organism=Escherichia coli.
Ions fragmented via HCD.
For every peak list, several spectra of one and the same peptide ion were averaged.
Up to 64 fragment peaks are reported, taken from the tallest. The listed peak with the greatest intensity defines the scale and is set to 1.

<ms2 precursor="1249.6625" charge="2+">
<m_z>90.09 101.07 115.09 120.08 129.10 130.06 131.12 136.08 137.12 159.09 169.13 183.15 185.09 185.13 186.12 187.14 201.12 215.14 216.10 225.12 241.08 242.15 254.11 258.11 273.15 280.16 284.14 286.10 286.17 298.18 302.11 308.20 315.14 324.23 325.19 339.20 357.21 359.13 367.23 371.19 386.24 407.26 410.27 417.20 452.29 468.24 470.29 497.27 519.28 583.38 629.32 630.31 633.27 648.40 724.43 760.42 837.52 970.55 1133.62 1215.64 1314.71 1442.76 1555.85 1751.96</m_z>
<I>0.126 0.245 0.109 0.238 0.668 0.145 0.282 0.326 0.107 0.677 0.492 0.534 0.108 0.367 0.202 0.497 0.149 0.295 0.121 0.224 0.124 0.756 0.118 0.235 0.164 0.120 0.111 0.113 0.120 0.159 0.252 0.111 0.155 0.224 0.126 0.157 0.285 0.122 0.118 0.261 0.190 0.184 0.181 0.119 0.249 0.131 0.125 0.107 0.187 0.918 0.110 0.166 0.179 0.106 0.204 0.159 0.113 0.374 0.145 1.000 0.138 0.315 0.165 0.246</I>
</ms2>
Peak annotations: Imm-Q = 101.07, Imm-F = 120.08, Imm-W = 159.09, b2-17 = 225.12, b2 = 242.15, b3 = 371.19
Candidate peptides:
  LQESSPLPVLGAVPWSF(deam)DLIATR(cit) 0.60
  LQQM(ox)LPEAPVVISEGRSFPVER 0.15
  none of these 0.25
More than one sequence is compatible with the scan.